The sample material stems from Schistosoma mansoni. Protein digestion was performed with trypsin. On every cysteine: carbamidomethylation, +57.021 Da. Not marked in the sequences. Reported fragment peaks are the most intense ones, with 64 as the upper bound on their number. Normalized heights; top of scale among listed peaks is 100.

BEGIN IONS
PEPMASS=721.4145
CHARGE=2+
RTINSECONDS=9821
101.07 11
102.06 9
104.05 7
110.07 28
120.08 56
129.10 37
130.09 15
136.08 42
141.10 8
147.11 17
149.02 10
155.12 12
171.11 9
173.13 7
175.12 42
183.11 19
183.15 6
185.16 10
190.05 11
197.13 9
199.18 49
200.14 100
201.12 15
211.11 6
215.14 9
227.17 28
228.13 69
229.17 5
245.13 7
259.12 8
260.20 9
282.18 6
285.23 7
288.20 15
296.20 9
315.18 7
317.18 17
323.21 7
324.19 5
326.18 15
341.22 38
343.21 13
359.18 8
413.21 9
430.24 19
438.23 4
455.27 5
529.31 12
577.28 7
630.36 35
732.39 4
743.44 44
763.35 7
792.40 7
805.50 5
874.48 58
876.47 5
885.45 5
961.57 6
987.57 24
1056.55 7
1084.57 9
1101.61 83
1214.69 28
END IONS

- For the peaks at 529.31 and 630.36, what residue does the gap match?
  Gap: 101.05 | Match: threonine (T) | Residue mass: 101.05

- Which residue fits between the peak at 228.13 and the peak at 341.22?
  The distance between the peaks is 113.09, which fits the residue mass of leucine or isoleucine (L/I), 113.08.

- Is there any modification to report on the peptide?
  The answer is no.

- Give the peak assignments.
  * 175.12 = y1
* 343.21 = y3
* 430.24 = y4
* 529.31 = y5
* 630.36 = y6
* 743.44 = y7
* 874.48 = y8
* 987.57 = y9
* 1101.61 = y10
* 1214.69 = y11
* 228.13 = b2
* 341.22 = b3
* 455.27 = b4
* 326.18 = y3-NH3
* 413.21 = y4-NH3
* 1084.57 = y10-NH3
* 211.11 = b2-NH3
* 323.21 = b3-H2O
* 324.19 = b3-NH3
* 438.23 = b4-NH3
* 200.14 = a2
* 173.13 = TV-CO internal
* 183.11 = TV-H2O internal
* 197.13 = LT-H2O internal
* 199.18 = LI-CO internal
* 201.12 = TV internal
* 215.14 = LT internal
* 227.17 = LI internal
* 245.13 = LM internal
* 359.18 = NLM internal
* 104.05 = M immonium

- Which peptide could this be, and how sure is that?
  NLINLMLTVSPAR (0.99)

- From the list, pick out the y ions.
  y1, y3, y4, y5, y6, y7, y8, y9, y10 and y11.

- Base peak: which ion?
  m/z: 200.14 | Ion: a2 | Description: the first 2 residues (NL), charge 1+, minus CO